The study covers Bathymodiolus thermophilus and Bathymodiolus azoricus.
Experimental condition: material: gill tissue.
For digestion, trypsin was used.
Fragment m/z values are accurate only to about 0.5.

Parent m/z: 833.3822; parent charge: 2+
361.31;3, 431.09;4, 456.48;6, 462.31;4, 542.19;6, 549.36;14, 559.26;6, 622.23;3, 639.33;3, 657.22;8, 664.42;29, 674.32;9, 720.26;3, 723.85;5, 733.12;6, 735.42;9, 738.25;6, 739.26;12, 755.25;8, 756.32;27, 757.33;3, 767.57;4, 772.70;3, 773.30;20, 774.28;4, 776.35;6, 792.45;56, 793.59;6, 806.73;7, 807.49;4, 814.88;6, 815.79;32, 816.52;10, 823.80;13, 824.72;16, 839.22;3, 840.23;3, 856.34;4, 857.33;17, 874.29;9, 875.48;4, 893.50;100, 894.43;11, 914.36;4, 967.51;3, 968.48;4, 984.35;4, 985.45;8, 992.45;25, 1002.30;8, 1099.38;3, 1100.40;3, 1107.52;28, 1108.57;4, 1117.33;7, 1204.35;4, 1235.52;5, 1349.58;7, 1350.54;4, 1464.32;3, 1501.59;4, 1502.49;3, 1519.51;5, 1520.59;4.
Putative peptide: NSDNQDVTGADSTTIK [99%]
Modified residues: none | Elemental formula: C65H108N20O31 | Monoisotopic mass: 1664.7489 Da | Precursor mass error: +0.5 ppm | Share of listed intensity explained: 77% | Bonds covered: 13 of 15 | Precursor neutral mass: 1664.750 Da
Peak assignments: 361.31 [y3] | 462.31 [y4] | 549.36 [y5] | 664.42 [y6] | 735.42 [y7] | 792.45 [y8] | 893.50 [y9] | 992.45 [y10] | 1107.52 [y11] | 1235.52 [y12] | 1349.58 [y13] | 776.35 [y15++] | 431.09 [b4] | 559.26 [b5] | 674.32 [b6] | 773.30 [b7] | 874.29 [b8] | 1002.30 [b10] | 1117.33 [b11] | 1204.35 [b12] | 1519.51 [b15] | 542.19 [b5-NH3] | 657.22 [b6-NH3] | 755.25 [b7-H2O] | 756.32 [b7-NH3] | 856.34 [b8-H2O] | 857.33 [b8-NH3] | 914.36 [b9-NH3] | 984.35 [b10-H2O] | 985.45 [b10-NH3] | 1099.38 [b11-H2O] | 1501.59 [b15-H2O] | 824.72 [prec-H2O++] | 757.33 [b7-NH3 isotope] | 793.59 [y8 isotope] | 894.43 [y9 isotope] | 1108.57 [y11 isotope] | 1350.54 [y13 isotope] | 1520.59 [b15 isotope]